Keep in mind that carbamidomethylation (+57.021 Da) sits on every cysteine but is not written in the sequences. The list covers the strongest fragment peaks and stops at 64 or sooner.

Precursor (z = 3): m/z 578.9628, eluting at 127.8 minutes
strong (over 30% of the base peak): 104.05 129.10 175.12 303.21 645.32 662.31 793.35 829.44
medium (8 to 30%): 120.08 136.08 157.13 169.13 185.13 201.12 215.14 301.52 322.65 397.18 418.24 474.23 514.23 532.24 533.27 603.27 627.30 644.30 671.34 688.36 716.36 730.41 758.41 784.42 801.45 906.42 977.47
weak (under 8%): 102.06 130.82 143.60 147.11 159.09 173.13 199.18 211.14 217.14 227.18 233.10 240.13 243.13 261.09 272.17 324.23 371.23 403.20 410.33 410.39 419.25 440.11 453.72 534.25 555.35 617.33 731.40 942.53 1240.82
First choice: [Gln->pyro-Glu]-QYKELLALMEDDKR, probability 99%
Modified residues: cyclisation to pyroglutamate on the N-terminus
Chemical formula: C76H123N19O25S
Theoretical neutral mass: 1733.8658 Da
Mass error: +0.4 ppm
Cleavages seen: 11 of 13
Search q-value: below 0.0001
Residues whose order the peaks leave open: Q1-K3
Interpreted peaks: imm E = 102.06, imm M = 104.05, imm Y = 136.08, y2-NH3++ = 143.60, int. LA-CO = 157.13, y1 = 175.12, int. LA = 185.13, int. LL-CO = 199.18, int. EL-CO = 215.14, int. LL = 227.18, int. ME-CO = 233.10, int. EL = 243.13, int. ME = 261.09, y2 = 303.21, y5-H2O++ = 322.65, int. KEL = 371.23, y6++ = 397.18, b3 = 403.20, y3 = 418.24, y7++ = 453.72, b4-H2O = 514.23, b4 = 532.24, y4 = 533.27, a5 = 617.33, y5-H2O = 644.30, b5 = 645.32, y5 = 662.31, a6 = 730.41, b6 = 758.41, y6 = 793.35, a7 = 801.45, b7 = 829.44, y7 = 906.42, b8 = 942.53, y8 = 977.47

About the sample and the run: Sample from Dreissena rostriformis bugensis. The peptides result from digestion with trypsin. The spectra were recorded on Q Exactive HF-X.